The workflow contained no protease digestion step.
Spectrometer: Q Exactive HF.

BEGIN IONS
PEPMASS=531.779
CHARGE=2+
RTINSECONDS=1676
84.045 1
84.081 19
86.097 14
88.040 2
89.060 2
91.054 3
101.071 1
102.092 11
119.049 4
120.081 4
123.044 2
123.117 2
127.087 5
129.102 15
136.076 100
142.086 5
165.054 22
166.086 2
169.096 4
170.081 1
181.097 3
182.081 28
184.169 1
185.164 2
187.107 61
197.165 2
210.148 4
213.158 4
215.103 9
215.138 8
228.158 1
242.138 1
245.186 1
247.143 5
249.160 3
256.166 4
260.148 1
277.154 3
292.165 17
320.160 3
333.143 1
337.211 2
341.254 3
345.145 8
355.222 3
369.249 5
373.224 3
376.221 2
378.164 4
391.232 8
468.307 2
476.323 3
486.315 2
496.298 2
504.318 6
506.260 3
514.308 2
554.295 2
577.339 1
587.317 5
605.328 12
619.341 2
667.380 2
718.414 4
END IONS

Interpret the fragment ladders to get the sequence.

The precursor appears at m/z 531.779 with charge 2+; its neutral mass is 1061.543 Da.

b series, reading in from the N-terminus, initial value a proton (1.007):
b2 215.103: +214.096 = tentatively D + V, order unknown
b3 378.164: +163.061 = Y
b4 506.260: +128.096 = K
b5 605.328: +99.068 = V
b6 718.414: +113.086 = L/I
What remains between the final b ion and the whole peptide (MH+, less water)? 326.13 = a gap consistent with Y + Y

The steps fix (214.096 Da)YKVL(326.13 Da), where a mass stands for residues that they leave open. Read L as L or I.

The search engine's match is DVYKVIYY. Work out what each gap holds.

214.096: DV, 214.095 by calculation
326.13: YY, 326.127 by calculation
Whole peptide: calculated 1061.543 Da, measured 1061.543.

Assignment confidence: 0.99
Peak identities: immonium Y 136.076 | a2 187.107 | y1 182.081 | immonium K-NH3 84.081 | YK internal 292.165 | immonium L/I 86.097 | b5 605.328 | b2 215.103 | y2 345.145 | VYK internal 391.232 | YKVI internal 504.318 | b5-H2O 587.317 | b6 718.414 | b3 378.164 | VI internal 213.158 | KVI internal 341.254 | IY-CO internal 249.160 | IY internal 277.154 | b4 506.260 | a1 88.040 | VI-CO internal 185.164 | VIY internal 376.221